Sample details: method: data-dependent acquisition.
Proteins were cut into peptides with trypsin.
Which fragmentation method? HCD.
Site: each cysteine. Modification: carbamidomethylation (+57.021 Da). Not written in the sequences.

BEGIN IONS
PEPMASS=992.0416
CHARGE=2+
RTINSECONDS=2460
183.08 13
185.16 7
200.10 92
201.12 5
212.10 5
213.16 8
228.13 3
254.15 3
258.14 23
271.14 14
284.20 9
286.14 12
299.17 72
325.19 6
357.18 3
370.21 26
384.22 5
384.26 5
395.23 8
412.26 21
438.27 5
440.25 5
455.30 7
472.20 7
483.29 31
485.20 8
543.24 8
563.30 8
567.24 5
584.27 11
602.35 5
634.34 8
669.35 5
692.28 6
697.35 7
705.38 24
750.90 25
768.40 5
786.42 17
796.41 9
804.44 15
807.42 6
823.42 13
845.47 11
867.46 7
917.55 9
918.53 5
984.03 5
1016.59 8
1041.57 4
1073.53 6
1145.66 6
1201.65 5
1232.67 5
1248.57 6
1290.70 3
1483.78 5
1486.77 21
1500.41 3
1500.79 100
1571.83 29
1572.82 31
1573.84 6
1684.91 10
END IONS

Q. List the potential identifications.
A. AQVIAPNGSEVLVAASTVEK 0.99

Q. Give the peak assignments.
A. y15 = 1500.79, b2 = 200.10, b3 = 299.17, b5 = 483.29, y16 M+1 = 1572.82, y16 = 1571.83, y15++ = 750.90, y7 = 705.38, y2-H2O = 258.14, b4 = 412.26, y16++ = 786.42, y8 = 804.44, b2-NH3 = 183.08, PNGSEV internal = 584.27, y17 = 1684.91, VIA internal = 284.20, PNGSE internal = 485.20, b4-NH3 = 395.23, VI internal = 213.16, y5 = 563.30, y6 = 634.34, a5 = 455.30, VI-CO internal = 185.16, PN internal = 212.10, a4 = 384.26, y12 = 1232.67, TV internal = 201.12, QV internal = 228.13

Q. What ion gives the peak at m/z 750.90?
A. The ion y15++ gives the peak at m/z 750.90; it corresponds to the last 15 residues (PNGSEVLVAASTVEK), charge 2+.

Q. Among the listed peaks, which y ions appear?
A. y5, y6, y7, y8, y12, y15, y16 and y17.

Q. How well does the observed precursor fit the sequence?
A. Referenced to the computed m/z of 992.0415, the error is +0.1 ppm.

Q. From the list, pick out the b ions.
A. b2, b3, b4 and b5.